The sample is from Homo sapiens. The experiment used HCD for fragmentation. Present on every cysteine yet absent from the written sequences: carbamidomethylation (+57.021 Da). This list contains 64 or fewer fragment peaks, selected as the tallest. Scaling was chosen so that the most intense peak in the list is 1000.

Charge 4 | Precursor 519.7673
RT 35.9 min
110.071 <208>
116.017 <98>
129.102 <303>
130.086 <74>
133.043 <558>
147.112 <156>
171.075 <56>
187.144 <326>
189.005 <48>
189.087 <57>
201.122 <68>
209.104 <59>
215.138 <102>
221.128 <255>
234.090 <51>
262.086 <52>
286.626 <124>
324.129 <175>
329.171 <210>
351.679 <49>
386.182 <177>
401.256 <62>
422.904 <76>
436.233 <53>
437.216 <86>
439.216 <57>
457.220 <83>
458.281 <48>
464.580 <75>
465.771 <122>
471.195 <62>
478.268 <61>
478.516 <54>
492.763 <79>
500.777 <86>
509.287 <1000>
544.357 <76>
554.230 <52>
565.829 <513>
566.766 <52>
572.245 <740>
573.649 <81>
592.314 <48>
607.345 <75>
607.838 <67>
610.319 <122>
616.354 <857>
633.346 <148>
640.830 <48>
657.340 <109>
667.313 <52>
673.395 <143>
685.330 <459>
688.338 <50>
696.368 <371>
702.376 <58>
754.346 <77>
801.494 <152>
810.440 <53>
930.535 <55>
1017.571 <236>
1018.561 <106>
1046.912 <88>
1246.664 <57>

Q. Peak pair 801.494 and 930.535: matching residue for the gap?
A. Here the gap is 129.041, a match for glutamate (E) with its residue mass of 129.043.

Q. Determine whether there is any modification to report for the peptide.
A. The answer is no.

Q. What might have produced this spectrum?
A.
1. TFHADICTLSEKERQIK - confident

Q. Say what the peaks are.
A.
147.112 → y1 +K
544.357 → y4 +RQI
673.395 → y5 +E
801.494 → y6 +K
930.535 → y7 +E
465.771 → y7^2
1017.571 → y8 +S
509.287 → y8^2
565.829 → y9^2 +L
616.354 → y10^2 +T
696.368 → y11^2 +C
464.580 → y11^3
386.182 → b3 +TFH
457.220 → b4 +A
572.245 → b5 +D
286.626 → b5^2
685.330 → b6 +I
129.102 → y1-H2O
130.086 → y1-NH3
500.777 → y8-NH3^2
607.345 → y10-H2O^2
607.838 → y10-NH3^2
554.230 → b5-H2O
667.313 → b6-H2O
221.128 → a2
187.144 → internal TL-CO
201.122 → internal LS
209.104 → internal HA
215.138 → internal TL
234.090 → internal CT-CO
262.086 → internal CT
324.129 → internal HAD
437.216 → internal HADI
471.195 → internal FHAD
110.071 → Imm-H
133.043 → Imm-C(cam)